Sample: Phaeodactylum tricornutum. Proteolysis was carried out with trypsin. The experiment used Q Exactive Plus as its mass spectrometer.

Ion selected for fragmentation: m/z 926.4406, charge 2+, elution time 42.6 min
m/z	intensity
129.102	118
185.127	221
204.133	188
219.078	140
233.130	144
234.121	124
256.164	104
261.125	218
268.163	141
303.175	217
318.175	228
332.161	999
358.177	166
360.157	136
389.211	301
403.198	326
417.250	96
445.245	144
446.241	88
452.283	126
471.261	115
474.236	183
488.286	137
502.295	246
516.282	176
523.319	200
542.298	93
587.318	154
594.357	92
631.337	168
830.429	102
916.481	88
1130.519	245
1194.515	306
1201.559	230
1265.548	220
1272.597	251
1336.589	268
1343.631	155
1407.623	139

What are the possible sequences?
LAM[Oxidation]LAAAGC[Carbamidomethyl]M[Oxidation]AQELANGK (99%)

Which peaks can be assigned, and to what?
129.102 -> y1-H2O, 185.127 -> b2, 204.133 -> y2, 219.078 -> AM[Oxidation] internal, 233.130 -> M[Oxidation]L-CO internal, 256.164 -> LAA internal, 261.125 -> M[Oxidation]L internal, 268.163 -> b3-CH4SO, 318.175 -> y3, 332.161 -> b3, 389.211 -> y4, 403.198 -> AM[Oxidation]LA internal, 417.250 -> a4, 445.245 -> b4, 452.283 -> b5-CH4SO, 488.286 -> a5, 502.295 -> y5, 516.282 -> b5, 523.319 -> b6-CH4SO, 587.318 -> b6, 594.357 -> b7-CH4SO, 631.337 -> y6, 830.429 -> y8, 1130.519 -> y11-CH4SO, 1194.515 -> y11, 1201.559 -> y12-CH4SO, 1265.548 -> y12, 1272.597 -> y13-CH4SO, 1336.589 -> y13, 1343.631 -> y14-CH4SO, 1407.623 -> y14